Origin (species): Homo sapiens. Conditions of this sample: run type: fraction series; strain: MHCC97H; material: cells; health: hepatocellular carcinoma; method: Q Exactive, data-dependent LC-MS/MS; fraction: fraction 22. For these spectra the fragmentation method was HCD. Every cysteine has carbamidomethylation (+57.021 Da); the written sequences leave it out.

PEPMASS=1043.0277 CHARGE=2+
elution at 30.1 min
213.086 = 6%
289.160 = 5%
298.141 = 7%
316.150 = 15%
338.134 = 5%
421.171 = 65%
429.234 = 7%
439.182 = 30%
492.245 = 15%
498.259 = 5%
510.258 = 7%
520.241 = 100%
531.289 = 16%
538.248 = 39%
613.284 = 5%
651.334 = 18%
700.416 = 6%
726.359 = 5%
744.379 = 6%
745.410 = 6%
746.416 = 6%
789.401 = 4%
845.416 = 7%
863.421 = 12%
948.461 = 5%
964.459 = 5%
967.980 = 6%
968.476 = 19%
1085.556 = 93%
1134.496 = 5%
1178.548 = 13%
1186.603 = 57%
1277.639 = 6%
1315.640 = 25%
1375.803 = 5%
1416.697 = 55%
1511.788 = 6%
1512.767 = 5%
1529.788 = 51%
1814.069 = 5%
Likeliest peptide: QPETVLTETPQDTIELNR picked at isotope +1
Confidence in the match: high, 85%
Could also be: -
Mods: none; Molecular formula: C88H146N24O34; Monoisotopic mass: 2083.0433 Da; Matched intensity: 55%; Cleavages seen: 8 of 17; From protein: Cell division cycle protein 27 homolog (CDC27, P30260); Taxon: Homo sapiens; Neutral mass: 2084.041 Da (M+1 peak); Stretches of unproven order: Q1-V5, P10-D12, T13-I14, E15-L16, N17-R18
Marked peaks:
ion	m/z
y2	289.160
b3-NH3	338.134
b4-NH3	439.182
y4	531.289
b5-NH3	538.248
b6-NH3	651.334
y6	745.410
y6 13C	746.416
y9	1085.556
y10	1186.603
y11	1315.640
y12	1416.697
y13-H2O	1511.788
y13-NH3	1512.767
y13	1529.788